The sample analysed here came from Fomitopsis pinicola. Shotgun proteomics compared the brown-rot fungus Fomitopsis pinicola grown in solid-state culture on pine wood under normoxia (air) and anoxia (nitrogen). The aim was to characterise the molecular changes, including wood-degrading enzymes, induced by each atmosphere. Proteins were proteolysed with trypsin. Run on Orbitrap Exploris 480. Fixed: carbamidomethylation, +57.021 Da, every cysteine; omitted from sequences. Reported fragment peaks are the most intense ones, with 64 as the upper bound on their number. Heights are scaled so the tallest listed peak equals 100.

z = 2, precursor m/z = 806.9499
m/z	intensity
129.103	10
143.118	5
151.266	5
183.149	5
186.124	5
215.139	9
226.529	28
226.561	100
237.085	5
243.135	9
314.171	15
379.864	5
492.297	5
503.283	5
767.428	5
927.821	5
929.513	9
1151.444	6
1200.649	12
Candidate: LEAVGTIANQILDQK [strong]
Calculated monoisotopic mass: 1611.8832 Da
Precursor error: +1.3 ppm
Intensity explained: 28%
Protein: Importin N-terminal domain-containing protein (FOMPIDRAFT_154393, S8FSV2)
Position in protein: 796-810
Order taken from the database: L1-E2, G5-I7, A8-I11, L12-K15
Annotation: 314.171 [b3]; 1200.649 [y11]; 129.103 [y1-H2O]; 215.139 [a2]; 243.135 [b2]; 929.513 [y8]; 503.283 [y4]